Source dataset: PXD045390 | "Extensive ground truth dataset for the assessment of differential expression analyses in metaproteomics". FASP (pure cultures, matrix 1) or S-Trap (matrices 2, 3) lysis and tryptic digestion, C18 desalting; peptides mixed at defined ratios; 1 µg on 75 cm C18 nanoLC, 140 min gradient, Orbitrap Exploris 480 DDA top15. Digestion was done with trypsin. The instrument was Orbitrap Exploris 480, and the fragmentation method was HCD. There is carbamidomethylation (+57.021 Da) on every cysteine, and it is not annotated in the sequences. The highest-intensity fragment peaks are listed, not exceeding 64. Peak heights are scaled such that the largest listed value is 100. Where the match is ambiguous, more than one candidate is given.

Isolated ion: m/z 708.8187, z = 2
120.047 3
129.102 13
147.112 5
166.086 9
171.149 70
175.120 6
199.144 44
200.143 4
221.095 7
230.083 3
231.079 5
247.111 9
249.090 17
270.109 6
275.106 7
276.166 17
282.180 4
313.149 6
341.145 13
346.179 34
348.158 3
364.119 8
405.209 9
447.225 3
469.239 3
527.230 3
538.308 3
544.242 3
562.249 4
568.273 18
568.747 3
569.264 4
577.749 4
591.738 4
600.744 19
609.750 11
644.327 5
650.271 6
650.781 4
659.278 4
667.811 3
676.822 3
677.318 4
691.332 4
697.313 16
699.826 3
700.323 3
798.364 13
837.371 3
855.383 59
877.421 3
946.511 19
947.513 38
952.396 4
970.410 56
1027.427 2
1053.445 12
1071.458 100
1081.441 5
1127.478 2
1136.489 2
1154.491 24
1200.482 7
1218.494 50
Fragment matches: 1071.46 (y9) | 171.15 (a2) | 855.38 (y7) | 970.41 (y8) | 1218.49 (y10) | 199.14 (b2) | 346.18 (b3) | 1154.49 (y10-CH4SO) | 600.74 (y10-H2O++) | 568.27 (y4) | 276.17 (y2) | 249.09 (internal M[Oxidation]T) | 697.31 (y5) | 798.36 (y6) | 1053.45 (y9-H2O) | 609.75 (y10++) | 247.11 (internal VM[Oxidation]) | 405.21 (y3) | 364.12 (internal M[Oxidation]TD) | 1200.48 (y10-H2O) | 221.10 (internal M[Oxidation]T-CO) | 175.12 (y1) | 231.08 (internal M[Oxidation]T-H2O) | 577.75 (y10-CH4SO++) | 282.18 (b3-CH4SO) | 677.32 (parent-CH4SO++ 13C) | 562.25 (b5) | 659.28 (y11++) | 952.40 (y8-H2O) | 527.23 (y9-H2O++) | 676.82 (parent-CH4SO++) | 348.16 (internal VM[Oxidation]T) | 447.23 (b4) | 544.24 (b5-H2O) | 837.37 (y7-H2O)
Call: VVM[Oxidation]TDGTEYETR
ID confidence: 0.99
Mods: oxidation on M3
Formula: C58H93N15O24S
Calculated mass: 1415.6239 Da
Precursor error: -0.7 ppm
Explained intensity: 78%
Bond coverage: 11 of 11
Observed mass: 1415.623 Da
Order not fixed by the main ion series: none
Further peaks fit a co-eluting peptide: GPDAKPQAGYAIAR/2 at m/z 707.87, with 270.11 (b3) | 341.15 (b4) | 469.24 (b5) | 946.51 (y9)